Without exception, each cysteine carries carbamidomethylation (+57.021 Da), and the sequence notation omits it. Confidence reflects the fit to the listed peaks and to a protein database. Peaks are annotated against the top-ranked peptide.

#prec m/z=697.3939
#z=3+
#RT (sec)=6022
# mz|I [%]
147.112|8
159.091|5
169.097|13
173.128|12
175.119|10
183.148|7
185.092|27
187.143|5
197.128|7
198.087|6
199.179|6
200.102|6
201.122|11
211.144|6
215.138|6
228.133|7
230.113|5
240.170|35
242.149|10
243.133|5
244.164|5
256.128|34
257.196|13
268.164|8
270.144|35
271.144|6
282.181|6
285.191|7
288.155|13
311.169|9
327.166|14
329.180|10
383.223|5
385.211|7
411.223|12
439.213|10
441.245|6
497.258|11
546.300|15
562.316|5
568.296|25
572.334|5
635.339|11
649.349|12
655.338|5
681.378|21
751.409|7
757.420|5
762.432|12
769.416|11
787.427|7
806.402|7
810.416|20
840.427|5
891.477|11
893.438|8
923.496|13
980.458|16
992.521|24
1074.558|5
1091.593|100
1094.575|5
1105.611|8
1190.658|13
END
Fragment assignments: 1091.593 = y10; 270.144 = internal-ISS-H2O; 568.296 = y5; 681.378 = y6; 810.416 = y7; 546.300 = y10(2+); 288.155 = internal-ISS; 923.496 = y8; 1190.658 = y11; 257.196 = a2; 411.223 = internal-PALE; 769.416 = b7-H2O; 497.258 = y4; 175.119 = y1; 329.180 = internal-SIQ; 311.169 = internal-SIQ-H2O; 268.164 = b2-NH3; 285.191 = b2; 385.211 = b7-H2O(2+); 751.409 = y14-NH3(2+); 787.427 = b7; 282.181 = internal-PAL; 441.245 = b4-H2O; 572.334 = b5; 1074.558 = y10-NH3
Top hit: (carb)-KISSIQSIVPALEIANAHR - 99%
Modifications: carbamylation on the N-terminus
Formula: C91H156N28O28
Calculated mass: 2089.1644 Da
Error: -2.2 ppm
Taxon: Homo sapiens
Residues the ladder does not order: K1-I2, S3-I5, Q6-S7, P10-A11, N16-H18

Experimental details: Sample: Homo sapiens. Recorded for this sample: material: cultured cells; fraction: HILIC fraction 10. Cleavage enzyme: trypsin. Acquired with HCD fragmentation.